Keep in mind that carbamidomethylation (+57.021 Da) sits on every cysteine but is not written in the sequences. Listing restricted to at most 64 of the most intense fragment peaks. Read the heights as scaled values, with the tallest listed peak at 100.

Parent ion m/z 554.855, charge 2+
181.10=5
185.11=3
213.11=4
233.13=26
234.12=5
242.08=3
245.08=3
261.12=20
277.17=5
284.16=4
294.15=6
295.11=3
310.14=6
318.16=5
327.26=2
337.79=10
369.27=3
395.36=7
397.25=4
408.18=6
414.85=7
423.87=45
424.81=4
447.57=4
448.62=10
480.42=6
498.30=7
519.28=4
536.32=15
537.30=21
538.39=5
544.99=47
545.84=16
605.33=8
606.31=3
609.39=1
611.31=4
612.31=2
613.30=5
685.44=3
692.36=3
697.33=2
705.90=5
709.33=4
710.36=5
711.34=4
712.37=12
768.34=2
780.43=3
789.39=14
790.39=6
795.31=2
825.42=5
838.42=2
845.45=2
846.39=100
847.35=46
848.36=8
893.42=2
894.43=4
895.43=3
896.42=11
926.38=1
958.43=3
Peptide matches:
1. LVAIVDPHIK[Label:2H(4)]	0.90
Mods: a SILAC label on K10 | Theoretical neutral mass: 1107.6954 Da | Bonds covered: 7 of 9 | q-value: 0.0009 | Taxon: Homo sapiens | Order not shown by the fragments: L1-V2, P7-H8
Marked peaks: 498.30 (y4); 613.30 (y5 +D); 712.37 (y6 +V); 825.42 (y7 +I); 896.42 (y8 +A); 448.62 (y8²⁺); 213.11 (b2 +LV); 284.16 (b3 +A); 397.25 (b4 +I); 611.31 (b6 +VD); 845.45 (b8 +PH); 958.43 (b9 +I); 185.11 (a2); 369.27 (a4); 612.31 (b6 isotope)

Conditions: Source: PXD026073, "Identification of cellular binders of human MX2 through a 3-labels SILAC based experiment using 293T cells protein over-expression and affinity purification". Source organism: Homo sapiens. Sample conditions: strain: 293T; material: cell lysate; extract: streptavidin affinity purification. The digest was prepared with trypsin. Spectra from LTQ Orbitrap Velos. Fragment masses are of low resolution, good to about 0.5 m/z.